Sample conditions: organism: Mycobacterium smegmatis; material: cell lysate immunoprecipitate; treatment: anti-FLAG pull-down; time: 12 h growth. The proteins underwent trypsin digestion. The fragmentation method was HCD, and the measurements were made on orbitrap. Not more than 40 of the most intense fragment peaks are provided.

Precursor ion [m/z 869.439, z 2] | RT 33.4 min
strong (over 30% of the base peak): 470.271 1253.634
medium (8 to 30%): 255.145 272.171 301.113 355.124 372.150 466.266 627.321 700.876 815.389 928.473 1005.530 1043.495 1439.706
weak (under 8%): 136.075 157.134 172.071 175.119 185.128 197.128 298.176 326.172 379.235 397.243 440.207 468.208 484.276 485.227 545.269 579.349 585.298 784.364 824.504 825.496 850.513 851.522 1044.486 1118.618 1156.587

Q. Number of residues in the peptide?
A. It contains 16 residues.

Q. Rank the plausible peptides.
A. IANGEPLDITEDPTPR
Match probability: 99%

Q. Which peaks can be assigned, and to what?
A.
* 175.119 = y_1
* 272.171 = y_2
* 470.271 = y_4
* 585.298 = y_5
* 815.389 = y_7
* 928.473 = y_8
* 1043.495 = y_9
* 1156.587 = y_10
* 1253.634 = y_11
* 627.321 = y_11(2+)
* 1439.706 = y_13
* 185.128 = b_2
* 255.145 = y_2-17
* 468.208 = b_5-17
* 157.134 = a_2
* 172.071 = int(NG)
* 301.113 = int(NGE)
* 326.172 = int(PLD)
* 372.150 = int(ANGE)